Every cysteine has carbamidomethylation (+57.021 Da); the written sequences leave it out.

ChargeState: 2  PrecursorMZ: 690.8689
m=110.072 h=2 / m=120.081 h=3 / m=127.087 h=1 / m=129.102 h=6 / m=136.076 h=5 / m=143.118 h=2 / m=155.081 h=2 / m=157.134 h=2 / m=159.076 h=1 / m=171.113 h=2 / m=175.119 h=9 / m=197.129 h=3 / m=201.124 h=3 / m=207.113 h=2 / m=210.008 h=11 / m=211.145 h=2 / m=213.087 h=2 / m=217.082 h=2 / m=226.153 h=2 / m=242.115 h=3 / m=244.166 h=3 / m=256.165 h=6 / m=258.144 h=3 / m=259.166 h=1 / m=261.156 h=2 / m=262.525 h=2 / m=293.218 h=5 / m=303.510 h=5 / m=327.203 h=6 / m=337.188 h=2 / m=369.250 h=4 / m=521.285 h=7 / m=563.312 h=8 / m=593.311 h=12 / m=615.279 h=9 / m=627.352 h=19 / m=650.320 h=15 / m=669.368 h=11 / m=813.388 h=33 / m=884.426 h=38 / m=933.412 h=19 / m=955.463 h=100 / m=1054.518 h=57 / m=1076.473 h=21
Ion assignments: y1 (175.12) | y6 (650.32) | y7 (813.39) | y8 (884.43) | y9 (955.46) | b3 (256.17) | b4 (327.20) | a2 (157.13) | internal-GP-28 (127.09) | internal-AV-28 (143.12) | internal-GP (155.08) | internal-SA (159.08) | internal-AV (171.11) | internal-GPS (242.12) | Imm-Y (136.08)
Possible sequences:
  LAAAVAAYGPSAYR (confidence 99%)
Chemical formula: C63H97N17O18
Theoretical neutral mass: 1379.7197 Da
Mass error: +2.5 ppm
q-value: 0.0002
Neutral mass: 1379.723 Da
Order not fixed by the main ion series: L1-A3, G9-Y13

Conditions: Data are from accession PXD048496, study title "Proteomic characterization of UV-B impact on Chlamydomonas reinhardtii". Sample origin: Chlamydomonas reinhardtii. Sample details: material: cells, membrane-enriched pellet; treatment: UV-B; time: 16 h; medium: High Salt Medium. Digestion protease: trypsin. The mass spectrometer was Q Exactive HF.